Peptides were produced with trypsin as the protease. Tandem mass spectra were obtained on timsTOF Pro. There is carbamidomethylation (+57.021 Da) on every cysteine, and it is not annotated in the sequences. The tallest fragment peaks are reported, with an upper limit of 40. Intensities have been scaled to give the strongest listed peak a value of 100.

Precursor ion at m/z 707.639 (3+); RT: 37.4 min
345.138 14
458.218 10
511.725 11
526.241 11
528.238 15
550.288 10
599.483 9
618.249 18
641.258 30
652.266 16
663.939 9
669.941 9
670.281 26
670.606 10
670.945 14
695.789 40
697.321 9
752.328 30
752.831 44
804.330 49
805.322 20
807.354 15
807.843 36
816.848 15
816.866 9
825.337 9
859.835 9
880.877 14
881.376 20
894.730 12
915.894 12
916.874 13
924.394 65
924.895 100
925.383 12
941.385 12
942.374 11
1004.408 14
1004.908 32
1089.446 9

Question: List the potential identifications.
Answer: {"LCSEQLSSQFHYDYGMR": 0.99}

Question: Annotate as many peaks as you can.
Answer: {"345.14": "internal-SEQ", "458.22": "internal-SEQL", "526.24": "y4", "618.25": "b5", "641.26": "y5", "652.27": "y10++", "669.94": "y16+++", "695.79": "y11++", "752.33": "y12++", "752.83": "y12++ iso1", "804.33": "y6", "807.35": "y13-H2O++", "807.84": "y13-NH3++", "880.88": "y14++", "881.38": "y14++ iso1", "915.89": "y15-NH3++", "924.39": "y15++", "924.90": "y15++ iso1", "941.39": "y7", "1004.41": "y16++", "1004.91": "y16++ iso1"}